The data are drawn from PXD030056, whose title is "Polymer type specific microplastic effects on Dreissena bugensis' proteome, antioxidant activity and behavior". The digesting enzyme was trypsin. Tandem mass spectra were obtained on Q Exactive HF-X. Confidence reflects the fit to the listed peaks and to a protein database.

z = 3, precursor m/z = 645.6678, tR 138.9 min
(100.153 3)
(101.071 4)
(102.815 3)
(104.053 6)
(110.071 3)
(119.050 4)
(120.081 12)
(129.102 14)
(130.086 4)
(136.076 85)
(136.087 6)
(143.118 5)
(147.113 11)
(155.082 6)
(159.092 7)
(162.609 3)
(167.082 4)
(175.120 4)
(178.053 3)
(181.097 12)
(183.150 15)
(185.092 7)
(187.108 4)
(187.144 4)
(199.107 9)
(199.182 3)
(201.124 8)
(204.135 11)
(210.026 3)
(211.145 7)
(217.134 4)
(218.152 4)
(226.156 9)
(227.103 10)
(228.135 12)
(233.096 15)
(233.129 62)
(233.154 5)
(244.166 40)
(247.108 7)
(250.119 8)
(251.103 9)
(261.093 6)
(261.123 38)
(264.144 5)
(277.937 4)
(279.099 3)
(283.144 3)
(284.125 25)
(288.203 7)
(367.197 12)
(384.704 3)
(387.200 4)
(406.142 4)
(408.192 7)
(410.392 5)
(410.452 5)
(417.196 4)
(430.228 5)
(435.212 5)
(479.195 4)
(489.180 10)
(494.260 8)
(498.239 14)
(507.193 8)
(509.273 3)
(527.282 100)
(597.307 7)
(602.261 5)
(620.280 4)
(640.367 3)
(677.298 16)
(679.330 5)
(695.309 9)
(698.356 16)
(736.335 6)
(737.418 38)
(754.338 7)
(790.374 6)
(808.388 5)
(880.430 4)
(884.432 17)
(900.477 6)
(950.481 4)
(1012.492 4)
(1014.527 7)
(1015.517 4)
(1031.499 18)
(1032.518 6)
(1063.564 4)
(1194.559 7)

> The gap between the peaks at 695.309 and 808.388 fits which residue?
The separation is 113.079, consistent with leucine or isoleucine (L/I) at residue mass 113.084.

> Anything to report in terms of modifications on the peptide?
No modification to report.

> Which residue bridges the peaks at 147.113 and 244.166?
The separation is 97.053, consistent with proline (P) at residue mass 97.053.

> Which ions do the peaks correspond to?
y1 +K: 147.113
y2 +P: 244.166
y3²⁺ +E: 187.108
y4 +G: 430.228
y5 +P: 527.282
y5²⁺: 264.144
y6 +I: 640.367
y7 +P: 737.418
y8 +Y: 900.477
y9 +N: 1014.527
b2 +EM: 261.093
b6: 695.309
b7 +I: 808.388
y1-H2O: 129.102
y1-NH3: 130.086
y2-H2O: 226.156
y5-H2O: 509.273
b3-H2O: 406.142
b4-H2O: 507.193
b5-H2O: 620.280
b6-H2O: 677.298
b7-H2O: 790.374
a2: 233.096
PG internal: 155.082
PI-CO internal: 183.150
EP-CO internal: 199.107
PI internal: 211.145
EP internal: 227.103
IN internal: 228.135
YP-CO internal: 233.129
YP internal: 261.123
PGE internal: 284.125
PIPGE internal: 494.260
M immonium: 104.053
Y immonium: 136.076

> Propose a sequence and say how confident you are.
EMYTLGIINYPIPGEPK
How sure: 99%

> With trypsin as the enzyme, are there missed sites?
Count: 0.

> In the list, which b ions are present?
b2, b6 and b7.

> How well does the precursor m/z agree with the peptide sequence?
That is an error of -2.3 ppm, since the calculated m/z is 645.6693.

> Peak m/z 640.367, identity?
The peak at m/z 640.367 comes from y6, that is, the last 6 residues (IPGEPK), charge 1+.